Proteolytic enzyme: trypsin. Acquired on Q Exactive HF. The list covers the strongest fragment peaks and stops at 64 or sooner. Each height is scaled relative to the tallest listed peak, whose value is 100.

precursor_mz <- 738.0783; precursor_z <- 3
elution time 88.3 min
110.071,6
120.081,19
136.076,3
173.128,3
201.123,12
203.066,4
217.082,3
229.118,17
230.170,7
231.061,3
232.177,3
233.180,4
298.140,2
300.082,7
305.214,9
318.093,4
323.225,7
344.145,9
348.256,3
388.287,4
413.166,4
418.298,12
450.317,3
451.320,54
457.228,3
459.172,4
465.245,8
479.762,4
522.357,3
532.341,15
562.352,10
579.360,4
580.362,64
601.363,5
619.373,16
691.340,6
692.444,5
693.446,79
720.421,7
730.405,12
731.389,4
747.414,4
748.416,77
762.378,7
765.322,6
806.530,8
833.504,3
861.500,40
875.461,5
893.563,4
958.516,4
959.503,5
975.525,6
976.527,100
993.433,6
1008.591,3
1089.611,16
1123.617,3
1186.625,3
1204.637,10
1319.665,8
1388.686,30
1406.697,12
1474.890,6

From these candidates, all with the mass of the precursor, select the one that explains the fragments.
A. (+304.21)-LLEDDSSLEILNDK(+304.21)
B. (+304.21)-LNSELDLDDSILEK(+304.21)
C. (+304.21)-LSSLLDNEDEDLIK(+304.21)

Best fit: B

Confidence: confident, 99%
Peak labels: {"173.128": "internal SI-CO", "201.123": "internal SI", "203.066": "internal DS", "217.082": "internal SE", "229.118": "internal LD", "231.061": "internal DD", "300.082": "internal DDS-H2O", "305.214": "cleaved tag", "318.093": "internal DDS", "344.145": "internal DLD", "418.298": "b1", "451.320": "y1", "457.228": "internal LDLD", "459.172": "internal DLDD", "532.341": "b2", "562.352": "y2-H2O", "580.362": "y2", "601.363": "b3-H2O", "619.373": "b3", "693.446": "y3", "720.421": "a4", "730.405": "b4-H2O", "731.389": "b4-NH3", "748.416": "b4", "806.530": "y4", "833.504": "a5", "861.500": "b5", "893.563": "y5", "958.516": "b6-H2O", "959.503": "b6-NH3", "976.527": "b6", "1008.591": "y6", "1089.611": "b7", "1123.617": "y7", "1186.625": "b8-H2O", "1204.637": "b8", "1319.665": "b9", "1388.686": "b10-H2O", "1406.697": "b10"}